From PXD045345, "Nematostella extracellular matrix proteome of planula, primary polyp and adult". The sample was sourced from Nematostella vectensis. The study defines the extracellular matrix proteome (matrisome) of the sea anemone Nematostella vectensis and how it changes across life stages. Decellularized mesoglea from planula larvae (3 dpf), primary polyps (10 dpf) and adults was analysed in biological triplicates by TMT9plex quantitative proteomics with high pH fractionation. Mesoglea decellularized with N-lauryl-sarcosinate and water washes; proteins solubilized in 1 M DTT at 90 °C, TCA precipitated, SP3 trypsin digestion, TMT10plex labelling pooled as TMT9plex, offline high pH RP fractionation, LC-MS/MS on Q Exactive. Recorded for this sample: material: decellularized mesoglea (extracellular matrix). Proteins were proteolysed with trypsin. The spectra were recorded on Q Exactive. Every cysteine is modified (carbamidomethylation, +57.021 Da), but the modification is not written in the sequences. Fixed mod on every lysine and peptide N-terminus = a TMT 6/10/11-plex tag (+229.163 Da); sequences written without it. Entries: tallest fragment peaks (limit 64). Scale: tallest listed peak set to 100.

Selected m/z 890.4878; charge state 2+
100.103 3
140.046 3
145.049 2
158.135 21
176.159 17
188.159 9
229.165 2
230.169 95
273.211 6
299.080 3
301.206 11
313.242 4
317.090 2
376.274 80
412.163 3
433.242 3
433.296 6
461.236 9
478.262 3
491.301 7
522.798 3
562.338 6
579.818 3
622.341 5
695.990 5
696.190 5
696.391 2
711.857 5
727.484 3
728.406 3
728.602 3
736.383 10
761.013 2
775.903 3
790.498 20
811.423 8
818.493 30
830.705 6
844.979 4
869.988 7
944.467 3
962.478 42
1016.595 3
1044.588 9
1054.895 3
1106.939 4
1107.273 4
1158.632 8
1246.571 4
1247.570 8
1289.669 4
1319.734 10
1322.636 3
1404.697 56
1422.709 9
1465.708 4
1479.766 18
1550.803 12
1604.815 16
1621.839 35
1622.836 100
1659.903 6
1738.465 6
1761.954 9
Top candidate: ACKPENMDK
Confidence: very strong, 99%
PTMs: only the fixed ones; Chemical formula: C67[13C]12H133N16[15N]3O22S2; Mass error: -1.0 ppm; Share of listed intensity explained: 55%; Cleavages seen: 7 of 8; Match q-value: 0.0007; Observed mass: 1778.961 Da; Order not shown by the fragments: P4-E5
Peaks accounted for: y1 (376.274), y2 (491.301), y3 (622.341), y4 (736.383), y6 (962.478), y7 (1319.734), y8 (1479.766), b1 (301.206), b2 (461.236), b3 (818.493), b5 (1044.588), b5^2+ (522.798), b6 (1158.632), b6^2+ (579.818), b7 (1289.669), b8 (1404.697), y6-H2O (944.467), a1 (273.211), a2 (433.242), a3 (790.498), a5 (1016.595), whole tag (230.169)